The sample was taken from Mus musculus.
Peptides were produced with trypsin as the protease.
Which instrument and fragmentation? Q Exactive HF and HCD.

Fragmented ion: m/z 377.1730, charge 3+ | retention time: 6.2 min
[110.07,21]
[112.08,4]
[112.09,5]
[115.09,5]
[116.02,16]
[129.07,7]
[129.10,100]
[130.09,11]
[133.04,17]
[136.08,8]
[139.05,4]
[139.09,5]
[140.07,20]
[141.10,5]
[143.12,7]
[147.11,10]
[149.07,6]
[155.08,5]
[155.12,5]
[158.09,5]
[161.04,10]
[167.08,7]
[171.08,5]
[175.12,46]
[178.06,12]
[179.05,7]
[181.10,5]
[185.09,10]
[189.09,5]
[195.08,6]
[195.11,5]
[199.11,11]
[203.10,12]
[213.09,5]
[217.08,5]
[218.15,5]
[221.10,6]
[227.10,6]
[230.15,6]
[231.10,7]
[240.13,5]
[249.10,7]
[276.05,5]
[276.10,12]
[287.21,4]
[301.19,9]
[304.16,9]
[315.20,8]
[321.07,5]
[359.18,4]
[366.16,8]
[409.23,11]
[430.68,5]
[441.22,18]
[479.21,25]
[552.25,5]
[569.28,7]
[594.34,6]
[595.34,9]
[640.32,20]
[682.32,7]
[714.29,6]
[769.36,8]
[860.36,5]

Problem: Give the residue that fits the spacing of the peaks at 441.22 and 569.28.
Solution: The interval measures 128.06 and matches glutamine (Q), residue mass 128.06.

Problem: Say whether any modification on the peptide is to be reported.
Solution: No modifications to list.

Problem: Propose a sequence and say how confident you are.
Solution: MQTEAQHER [confident]

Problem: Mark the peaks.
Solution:
110.07	imm. H
112.09	imm. R-NH3
158.09	y1-NH3
175.12	y1
304.16	y2
441.22	y3
552.25	y4-NH3
569.28	y4
640.32	y5
769.36	y6

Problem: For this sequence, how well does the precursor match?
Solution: Error in ppm: -0.9 (calculated m/z 377.1733).

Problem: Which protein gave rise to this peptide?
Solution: Serine/threonine-protein kinase TAO3 (Taok3, Q8BYC6), residues 818 to 826.

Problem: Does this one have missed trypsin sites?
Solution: None.